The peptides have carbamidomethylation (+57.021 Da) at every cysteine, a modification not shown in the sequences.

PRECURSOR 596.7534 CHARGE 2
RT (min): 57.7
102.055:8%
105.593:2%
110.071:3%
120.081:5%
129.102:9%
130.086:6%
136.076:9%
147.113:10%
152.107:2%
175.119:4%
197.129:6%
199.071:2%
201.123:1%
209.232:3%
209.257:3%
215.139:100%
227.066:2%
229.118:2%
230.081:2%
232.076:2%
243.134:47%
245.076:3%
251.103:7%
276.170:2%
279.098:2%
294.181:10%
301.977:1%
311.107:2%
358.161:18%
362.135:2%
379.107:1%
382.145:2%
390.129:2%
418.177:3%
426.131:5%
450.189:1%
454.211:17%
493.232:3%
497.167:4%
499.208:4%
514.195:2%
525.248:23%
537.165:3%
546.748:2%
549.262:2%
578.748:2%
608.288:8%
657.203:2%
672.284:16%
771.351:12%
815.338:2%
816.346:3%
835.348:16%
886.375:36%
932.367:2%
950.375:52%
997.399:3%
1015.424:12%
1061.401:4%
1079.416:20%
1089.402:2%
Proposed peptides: {"LEDYM(+15.99)ACFK": 0.99}
Modifications: oxidation on M5
Molecular formula: C52H77N11O17S2
Backbone bonds with an ion: 8 of 8
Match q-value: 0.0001
Order taken from the database: none
Peak labels: E immonium = 102.055; F immonium = 120.081; y1-H2O = 129.102; y1-NH3 = 130.086; Y immonium = 136.076; y1 = 147.113; a2 = 215.139; int ED-H2O = 227.066; int AC = 232.076; b2 = 243.134; int ED = 245.076; int DY-CO = 251.103; y2-H2O = 276.170; int DY = 279.098; y2 = 294.181; int YM(+15.99) = 311.107; b3 = 358.161; int YM(+15.99)A = 382.145; y6++ = 418.177; int DYM(+15.99) = 426.131; y3 = 454.211; int DYM(+15.99)A = 497.167; y4 = 525.248; y5-CH4SO = 608.288; y5 = 672.284; y6-CH4SO = 771.351; y6 = 835.348; y7-CH4SO = 886.375; y7-H2O = 932.367; y7 = 950.375; y8-CH4SO = 1015.424; y8-H2O = 1061.401; y8 = 1079.416

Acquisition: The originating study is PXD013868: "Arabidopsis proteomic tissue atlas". The sample was obtained from Arabidopsis thaliana. Sample conditions: strain: Columbia-0; genotype: wild type. Proteins were subjected to digestion with trypsin. Instrument used: Q Exactive HF. Fragmentation used: HCD.